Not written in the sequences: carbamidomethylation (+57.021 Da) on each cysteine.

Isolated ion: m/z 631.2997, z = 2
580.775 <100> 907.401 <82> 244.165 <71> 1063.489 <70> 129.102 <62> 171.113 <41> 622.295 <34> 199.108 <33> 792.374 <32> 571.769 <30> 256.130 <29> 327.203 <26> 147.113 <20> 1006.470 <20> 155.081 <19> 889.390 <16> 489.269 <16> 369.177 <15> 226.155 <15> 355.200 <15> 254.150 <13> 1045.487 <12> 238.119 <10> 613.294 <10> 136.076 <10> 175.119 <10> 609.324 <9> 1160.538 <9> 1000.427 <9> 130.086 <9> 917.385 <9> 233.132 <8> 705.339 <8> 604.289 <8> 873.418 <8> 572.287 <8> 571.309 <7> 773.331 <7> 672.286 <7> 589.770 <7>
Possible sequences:
- TPGVDSTDSGTPK [near certain, 99%]
Elemental formula: C51H84N14O23; Mass error: +1.2 ppm; Share of listed intensity explained: 91%; Bond coverage: 11 of 12; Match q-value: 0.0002
Fragment ions: 580.775 is y12^2, 907.401 is y9, 244.165 is y2, 1063.489 is y11, 129.102 is y1-H2O, 171.113 is a2, 622.295 is precursor-H2O^2, 199.108 is b2, 792.374 is y8, 571.769 is y12-H2O^2, 256.130 is b3, 327.203 is y3-H2O, 147.113 is y1, 1006.470 is y10, 155.081 is int(PG), 889.390 is y9-H2O, 489.269 is y5, 369.177 is int(PGVD), 226.155 is y2-H2O, 355.200 is b4, 254.150 is int(PGV), 1045.487 is y11-H2O, 238.119 is b3-H2O, 1160.538 is y12, 1000.427 is b11-H2O, 130.086 is y1-NH3, 917.385 is b10, 705.339 is y7, 604.289 is y6, 773.331 is b8

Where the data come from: Digested with trypsin. Fragmentation technique: HCD.